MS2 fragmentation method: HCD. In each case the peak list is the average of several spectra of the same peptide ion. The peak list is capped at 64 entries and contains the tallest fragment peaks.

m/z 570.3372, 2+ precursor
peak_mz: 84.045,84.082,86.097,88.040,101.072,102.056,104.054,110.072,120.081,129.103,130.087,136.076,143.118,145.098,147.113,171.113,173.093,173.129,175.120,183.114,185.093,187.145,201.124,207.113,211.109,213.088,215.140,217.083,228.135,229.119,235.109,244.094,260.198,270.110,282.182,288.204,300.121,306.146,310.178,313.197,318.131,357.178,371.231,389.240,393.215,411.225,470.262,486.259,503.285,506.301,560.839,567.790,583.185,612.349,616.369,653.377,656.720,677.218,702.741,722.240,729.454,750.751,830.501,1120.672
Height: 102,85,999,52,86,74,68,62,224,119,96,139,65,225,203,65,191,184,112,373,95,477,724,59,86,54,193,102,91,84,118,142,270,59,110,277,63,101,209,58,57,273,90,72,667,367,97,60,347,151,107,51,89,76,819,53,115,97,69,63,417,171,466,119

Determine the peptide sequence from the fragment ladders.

The neutral mass calculated from the precursor m/z 570.3372 and charge 2+ is 1138.660 Da.

y ions read from the C-terminal end; the starting point is water plus a proton (19.018):
y1 147.113: +128.095 = K
y2 260.198: +113.085 = L/I
y3 389.240: +129.042 = E
y4 503.285: +114.045 = N
y5 616.369: +113.084 = L/I
y6 729.454: +113.085 = L/I
y7 830.501: +101.047 = T
Taking the last y ion from MH+ leaves 309.17 = a gap, not read here

Here is the b series, read from the N-terminus and starting from a proton (1.007):
b? 211.109: +210.102 = a gap, not read here
b? 310.178: +99.069 = V
b? 411.225: +101.047 = T

Putting the steps together: <gap 210.102>VTLLNELK. This is not a full sequence. I and L are not distinguished.

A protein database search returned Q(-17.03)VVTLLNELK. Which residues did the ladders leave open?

Q(-17.03)V accounts for the 210.102 gap (calc. 210.100).
Peptide mass: 1138.660 Da (calculated).

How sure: high, 99%
Fragment assignments: y1 = 147.113; y2 = 260.198; y3 = 389.240; y4 = 503.285; y5 = 616.369; y6 = 729.454; y7 = 830.501; b2 = 211.109; b3 = 310.178; b4 = 411.225; y1-H2O = 129.103; y1-NH3 = 130.087; y3-H2O = 371.231; y4-NH3 = 486.259; b4-H2O = 393.215; b5-H2O = 506.301; a1 = 84.045; a2 = 183.114; a3 = 282.182; int(VT-CO) = 173.129; int(TL-CO) = 187.145; int(VT) = 201.124; int(TL) = 215.140; int(LN) = 228.135; int(NE) = 244.094; int(LNE) = 357.178; int(LLNE) = 470.262; imm(K-NH3) = 84.082; imm(L/I) = 86.097; imm(E) = 102.056